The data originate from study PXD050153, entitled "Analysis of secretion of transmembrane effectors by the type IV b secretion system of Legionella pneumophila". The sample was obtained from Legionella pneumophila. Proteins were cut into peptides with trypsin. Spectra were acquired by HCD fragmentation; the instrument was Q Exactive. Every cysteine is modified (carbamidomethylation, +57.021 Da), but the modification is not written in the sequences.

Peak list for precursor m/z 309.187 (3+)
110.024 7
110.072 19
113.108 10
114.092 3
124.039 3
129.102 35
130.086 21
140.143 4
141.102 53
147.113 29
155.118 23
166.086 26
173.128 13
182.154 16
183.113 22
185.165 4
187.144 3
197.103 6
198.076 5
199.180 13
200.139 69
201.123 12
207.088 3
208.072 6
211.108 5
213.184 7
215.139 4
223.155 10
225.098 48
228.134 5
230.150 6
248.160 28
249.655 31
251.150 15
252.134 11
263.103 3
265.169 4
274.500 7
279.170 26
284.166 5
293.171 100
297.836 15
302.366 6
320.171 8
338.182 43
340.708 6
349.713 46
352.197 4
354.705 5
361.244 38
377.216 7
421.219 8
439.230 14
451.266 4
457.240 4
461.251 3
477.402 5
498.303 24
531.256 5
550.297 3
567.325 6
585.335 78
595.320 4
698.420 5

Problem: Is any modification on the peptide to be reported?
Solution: No.

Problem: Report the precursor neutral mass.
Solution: Take the m/z, subtract 1.00728, multiply what remains by 3, and you get 924.539 Da.

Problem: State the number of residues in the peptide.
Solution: Peptide length = 8 residues.

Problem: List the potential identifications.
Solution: NIISHITK
ID confidence: firm, 99%

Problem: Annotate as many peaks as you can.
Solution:
  147.113 y1
  248.160 y2
  361.244 y3
  498.303 y4
  249.655 y4^2
  585.335 y5
  293.171 y5^2
  698.420 y6
  349.713 y6^2
  228.134 b2
  129.102 y1-18
  130.086 y1-17
  230.150 y2-18
  567.325 y5-18
  284.166 y5-18^2
  340.708 y6-18^2
  211.108 b2-17
  200.139 a2
  173.128 int IS-28
  183.113 int IS-18
  187.144 int IT-28
  197.103 int SH-28
  201.123 int IS
  207.088 int SH-18
  215.139 int IT
  223.155 int HI-28
  225.098 int SH
  251.150 int HI
  320.171 int ISH-18
  338.182 int ISH
  352.197 int HIT
  439.230 int SHIT
  451.266 int IISH
  110.072 immonium H

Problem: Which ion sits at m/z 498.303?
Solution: The ion y4 gives the peak at m/z 498.303; it corresponds to the last 4 residues (HITK), charge 1+.

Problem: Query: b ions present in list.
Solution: b2.

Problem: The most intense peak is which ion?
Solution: The ion y5^2 gives the peak at m/z 293.171; it corresponds to the last 5 residues (SHITK), charge 2+.

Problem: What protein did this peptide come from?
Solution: AI-2E family transporter (JBJ86_09665, A0A2S8C9H3), residues 208 to 215; it is shared, with other genes numbering 4.